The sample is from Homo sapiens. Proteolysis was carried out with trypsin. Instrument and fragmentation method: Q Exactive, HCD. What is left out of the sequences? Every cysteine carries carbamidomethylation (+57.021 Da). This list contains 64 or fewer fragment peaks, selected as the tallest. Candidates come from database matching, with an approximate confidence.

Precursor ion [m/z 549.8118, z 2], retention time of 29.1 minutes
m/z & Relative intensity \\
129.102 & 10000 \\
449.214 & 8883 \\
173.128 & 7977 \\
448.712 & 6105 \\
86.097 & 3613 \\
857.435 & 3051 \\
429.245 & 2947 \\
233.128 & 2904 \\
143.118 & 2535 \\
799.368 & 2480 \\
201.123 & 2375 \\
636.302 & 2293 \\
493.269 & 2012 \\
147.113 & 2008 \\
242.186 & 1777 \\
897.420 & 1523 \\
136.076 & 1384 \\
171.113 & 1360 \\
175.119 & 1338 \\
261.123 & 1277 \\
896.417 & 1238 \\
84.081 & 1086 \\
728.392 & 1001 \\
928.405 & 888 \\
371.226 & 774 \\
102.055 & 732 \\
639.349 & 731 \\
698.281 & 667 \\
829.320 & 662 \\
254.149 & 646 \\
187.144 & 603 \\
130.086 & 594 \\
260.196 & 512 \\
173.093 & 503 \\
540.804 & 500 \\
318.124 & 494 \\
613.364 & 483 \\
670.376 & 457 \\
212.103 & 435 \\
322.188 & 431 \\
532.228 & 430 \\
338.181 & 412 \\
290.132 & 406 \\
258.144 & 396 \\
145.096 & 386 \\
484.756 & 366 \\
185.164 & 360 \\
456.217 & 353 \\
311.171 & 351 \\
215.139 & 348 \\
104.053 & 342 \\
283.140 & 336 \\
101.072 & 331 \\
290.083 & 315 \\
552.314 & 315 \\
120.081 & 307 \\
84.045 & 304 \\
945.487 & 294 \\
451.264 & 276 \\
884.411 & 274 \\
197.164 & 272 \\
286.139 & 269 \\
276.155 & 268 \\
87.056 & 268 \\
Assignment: LKEDALPGQK
Chance of being right: 99%
Close rivals: n/a
Calculated mass: 1097.6081 Da; Bond coverage: 6 of 9; Protein: Basigin (BSG, P35613); Observed mass: 1097.609 Da
Explained peaks: 129.10 [y1-H2O], 86.10 [immonium L/I], 857.44 [y8], 429.25 [y4], 493.27 [y9²⁺], 147.11 [y1], 242.19 [b2], 84.08 [immonium K-NH3], 728.39 [y7], 371.23 [b3], 102.06 [immonium E], 130.09 [y1-NH3], 540.80 [precursor-H2O²⁺], 613.36 [y6], 670.38 [b6], 258.14 [y2-NH3], 484.76 [y9-NH3²⁺], 283.14 [internal PGQ], 101.07 [immonium Q], 84.05 [immonium E-H2O]